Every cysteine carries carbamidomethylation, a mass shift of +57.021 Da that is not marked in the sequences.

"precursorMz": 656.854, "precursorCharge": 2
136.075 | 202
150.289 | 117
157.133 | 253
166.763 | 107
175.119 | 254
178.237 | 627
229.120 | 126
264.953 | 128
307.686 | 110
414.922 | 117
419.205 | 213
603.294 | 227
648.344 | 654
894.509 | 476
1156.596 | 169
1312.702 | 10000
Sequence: RFDGVVYLTSR - probable
PTMs: none
Cleavages seen: 3 of 10
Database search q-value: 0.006
Residues the ladder does not order: F2-D3, G4-S10
Ions assigned: imm(Y) 136.075 | y1 175.119 | b3 419.205 | precursor-NH3(2+) 648.344 | y8 894.509 | y10 1156.596 | precursor 1312.702

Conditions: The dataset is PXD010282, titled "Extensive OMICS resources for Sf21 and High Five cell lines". Species listed for the study: Spodoptera frugiperda and Trichoplusia ni. Recorded for this sample: strain: High Five; material: cells; extract: tryptic peptides, high pH reversed-phase prefractionated; method: MaxQuant Andromeda peak list, HCD FTMS. Protease used: trypsin. Where isotope peaks gave a fragment's charge, it was converted to its singly charged m/z.